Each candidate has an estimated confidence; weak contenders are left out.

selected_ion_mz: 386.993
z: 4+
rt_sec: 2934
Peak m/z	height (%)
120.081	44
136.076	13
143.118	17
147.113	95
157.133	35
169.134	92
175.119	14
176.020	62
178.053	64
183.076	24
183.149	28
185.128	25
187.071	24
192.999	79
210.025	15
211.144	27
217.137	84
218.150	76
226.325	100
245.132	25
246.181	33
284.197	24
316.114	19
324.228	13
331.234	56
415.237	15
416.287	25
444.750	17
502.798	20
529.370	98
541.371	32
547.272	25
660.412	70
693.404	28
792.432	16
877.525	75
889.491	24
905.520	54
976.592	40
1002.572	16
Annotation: 147.113 y(1) +K; 218.150 y(2) +A; 331.234 y(3) +I; 541.371 y(5) +PL; 185.128 b(2) +AL; 792.432 b(7); 905.520 b(8) +I; 502.798 b(9)^2+ +V; 444.750 b(8)-NH3^2+; 157.133 a(2); 877.525 a(8); 324.228 internal PLI
Candidate sequences:
1) ALHEKVNIVPLIAK - 99%
Modified residues: none
Molecular formula: C72H125N19O18
Share of listed intensity explained: 31%
Cleavages seen: 7 of 13
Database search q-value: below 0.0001
Measured neutral mass: 1543.943 Da
Order taken from the database: A1-L2, H3-N7, P10-L11

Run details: The biological source of the sample is Rattus norvegicus. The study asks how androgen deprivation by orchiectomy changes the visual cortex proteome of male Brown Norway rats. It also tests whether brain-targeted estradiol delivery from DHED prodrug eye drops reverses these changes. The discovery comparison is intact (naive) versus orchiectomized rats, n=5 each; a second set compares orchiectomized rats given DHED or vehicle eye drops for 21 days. Conditions of this sample: strain: Brown Norway; material: visual cortex. Proteolysis: trypsin. The instrument was Orbitrap Exploris 480.